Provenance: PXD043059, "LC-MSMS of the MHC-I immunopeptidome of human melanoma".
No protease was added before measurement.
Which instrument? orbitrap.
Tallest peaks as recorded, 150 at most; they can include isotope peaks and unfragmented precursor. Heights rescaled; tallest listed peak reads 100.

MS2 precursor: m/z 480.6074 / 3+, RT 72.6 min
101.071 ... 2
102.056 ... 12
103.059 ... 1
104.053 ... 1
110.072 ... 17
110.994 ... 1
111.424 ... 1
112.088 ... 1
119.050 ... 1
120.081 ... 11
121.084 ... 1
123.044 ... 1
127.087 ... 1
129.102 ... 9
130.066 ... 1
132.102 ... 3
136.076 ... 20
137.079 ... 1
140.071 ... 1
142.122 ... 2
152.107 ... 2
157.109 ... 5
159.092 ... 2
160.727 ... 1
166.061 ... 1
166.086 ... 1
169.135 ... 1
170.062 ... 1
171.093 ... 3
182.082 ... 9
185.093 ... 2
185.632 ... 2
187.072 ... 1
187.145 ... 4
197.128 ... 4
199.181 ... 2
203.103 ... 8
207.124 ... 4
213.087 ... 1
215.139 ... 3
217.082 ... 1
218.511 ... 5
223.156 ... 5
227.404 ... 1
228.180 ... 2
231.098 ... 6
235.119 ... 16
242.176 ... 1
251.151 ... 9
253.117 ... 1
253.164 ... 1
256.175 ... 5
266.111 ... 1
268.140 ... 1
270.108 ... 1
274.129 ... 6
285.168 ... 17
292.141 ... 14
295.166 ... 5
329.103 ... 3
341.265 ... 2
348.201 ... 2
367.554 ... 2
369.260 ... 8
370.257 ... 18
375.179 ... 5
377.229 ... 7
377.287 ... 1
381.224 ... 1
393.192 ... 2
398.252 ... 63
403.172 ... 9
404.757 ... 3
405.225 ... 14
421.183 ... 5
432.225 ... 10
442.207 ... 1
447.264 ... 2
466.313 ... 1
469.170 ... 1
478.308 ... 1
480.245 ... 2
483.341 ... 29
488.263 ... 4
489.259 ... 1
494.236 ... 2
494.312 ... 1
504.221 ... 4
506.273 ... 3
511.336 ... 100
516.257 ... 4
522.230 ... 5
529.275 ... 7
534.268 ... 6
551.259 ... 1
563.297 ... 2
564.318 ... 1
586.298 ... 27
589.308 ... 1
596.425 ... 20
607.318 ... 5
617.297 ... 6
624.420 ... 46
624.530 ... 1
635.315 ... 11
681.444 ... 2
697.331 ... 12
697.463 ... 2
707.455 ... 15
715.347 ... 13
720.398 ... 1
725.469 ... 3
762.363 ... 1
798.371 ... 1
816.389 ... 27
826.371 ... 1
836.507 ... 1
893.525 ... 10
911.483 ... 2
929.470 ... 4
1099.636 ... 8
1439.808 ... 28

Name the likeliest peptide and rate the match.
1) RQLLLTEGPHLY (0.99)

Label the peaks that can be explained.
101.07 = Imm-Q, 102.06 = Imm-E, 103.06 = Imm-E isotope, 110.07 = Imm-H, 112.09 = Imm-R-NH3, 136.08 = Imm-Y, 137.08 = Imm-Y isotope, 182.08 = y1, 187.07 = int. EG, 187.15 = int. LT-CO, 197.13 = int. LT-H2O, 203.10 = int. TE-CO, 207.12 = int. PH-CO, 213.09 = int. TE-H2O, 215.14 = int. LT, 223.16 = int. HL-CO, 231.10 = int. TE, 235.12 = int. PH, 251.15 = int. HL, 256.18 = b4²⁺, 268.14 = b2-NH3, 285.17 = b2, 292.14 = int. GPH, 295.17 = y2, 348.20 = int. PHL, 370.26 = a3, 381.22 = b3-NH3, 398.25 = b3, 405.23 = int. GPHL, 421.18 = int. EGPH, 432.23 = y3, 447.26 = b8-H2O²⁺, 483.34 = a4, 494.31 = b4-NH3, 511.34 = b4, 529.28 = y4, 564.32 = b10-H2O²⁺, 586.30 = y5, 596.43 = a5, 624.42 = b5, 697.33 = y6-H2O, 707.46 = b6-H2O, 715.35 = y6, 725.47 = b6, 816.39 = y7, 836.51 = b7-H2O, 893.53 = b8-H2O, 929.47 = y8, 1439.81 = precursor

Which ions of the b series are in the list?
b2, b3, b4, b5 and b6.

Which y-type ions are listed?
y1, y2, y3, y4, y5, y6, y7 and y8.

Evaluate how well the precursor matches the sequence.
Expected m/z 480.6050; deviation +4.9 ppm.

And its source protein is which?
3-phosphoinositide-dependent protein kinase 1 (PDPK1, O15530), residues 474 to 485.